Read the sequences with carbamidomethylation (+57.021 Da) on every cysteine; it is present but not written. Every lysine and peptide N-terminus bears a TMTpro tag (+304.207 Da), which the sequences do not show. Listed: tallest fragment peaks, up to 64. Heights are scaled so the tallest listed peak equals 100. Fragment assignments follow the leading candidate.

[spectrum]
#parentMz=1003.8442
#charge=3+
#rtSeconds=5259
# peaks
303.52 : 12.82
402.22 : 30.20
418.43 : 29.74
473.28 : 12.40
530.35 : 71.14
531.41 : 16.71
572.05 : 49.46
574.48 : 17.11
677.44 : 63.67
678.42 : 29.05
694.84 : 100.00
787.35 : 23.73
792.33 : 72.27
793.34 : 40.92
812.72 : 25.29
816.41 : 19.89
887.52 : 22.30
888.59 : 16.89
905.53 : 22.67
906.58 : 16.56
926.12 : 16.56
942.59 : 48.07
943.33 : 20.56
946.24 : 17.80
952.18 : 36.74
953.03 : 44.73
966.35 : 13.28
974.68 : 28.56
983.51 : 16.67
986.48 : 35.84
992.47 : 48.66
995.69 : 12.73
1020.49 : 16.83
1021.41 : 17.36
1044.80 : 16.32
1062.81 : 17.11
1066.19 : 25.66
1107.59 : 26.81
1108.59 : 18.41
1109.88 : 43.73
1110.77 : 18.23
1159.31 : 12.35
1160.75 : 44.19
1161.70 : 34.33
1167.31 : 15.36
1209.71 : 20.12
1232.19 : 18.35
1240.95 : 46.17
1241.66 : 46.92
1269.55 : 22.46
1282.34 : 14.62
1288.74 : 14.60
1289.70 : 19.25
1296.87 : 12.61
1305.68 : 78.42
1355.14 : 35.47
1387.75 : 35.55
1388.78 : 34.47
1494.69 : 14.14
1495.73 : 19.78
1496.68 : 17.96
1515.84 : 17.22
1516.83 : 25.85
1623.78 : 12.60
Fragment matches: 402.22 (y3) | 473.28 (y4) | 530.35 (y5) | 677.44 (y6) | 792.33 (y7) | 905.53 (y8) | 1020.49 (y9) | 1107.59 (y10) | 1494.69 (y14) | 1296.87 (y27^2) | 418.43 (b1) | 574.48 (b3) | 816.41 (b7) | 887.52 (b8) | 974.68 (b9) | 1160.75 (b11) | 1288.74 (b12) | 1387.75 (b13) | 1515.84 (b14) | 787.35 (b15^2) | 952.18 (b18^2) | 995.69 (b19^2) | 1109.88 (b21^2) | 1167.31 (b22^2) | 1240.95 (b23^2) | 1269.55 (b24^2) | 1209.71 (y25-18^2) | 943.33 (b18-18^2) | 986.48 (b19-18^2) | 531.41 (y5 M+1) | 678.42 (y6 M+1) | 793.34 (y7 M+1) | 906.58 (y8 M+1) | 1108.59 (y10 M+1) | 1388.78 (b13 M+1)
Potential peptides:
1. IGVGGGAASSVQVQGDNTSDLDFGAVQR (99%)
Mods: only the fixed ones; Chemical formula: C120[13C]7H206N36[15N]2O46; Precursor error: -0.5 ppm; Bonds covered: 18 of 27; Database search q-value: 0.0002; From protein: Phosphoribosylformylglycinamidine synthase (PFAS, O15067); Protein positions: 459-486; Organism: Homo sapiens; Neutral mass: 3008.511 Da; Residues whose order the peaks leave open: G2-V3, G4-A7, S10-V11, D16-T18, V26-R28

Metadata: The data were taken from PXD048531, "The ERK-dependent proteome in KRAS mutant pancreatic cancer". Organism(s): Homo sapiens. Sample details: material: cultured cells; health: pancreatic ductal adenocarcinoma (KRAS mutant); extract: total peptides (global proteome); multiplexed conditions: SCH772984 1 uM vs vehicle (DMSO), 1 h and 24 h; fraction: 16. Cleaved with trypsin. Mass spectrometer Orbitrap Fusion Lumos, fragmentation CID. The fragment scans are low resolution (about ±0.5 m/z).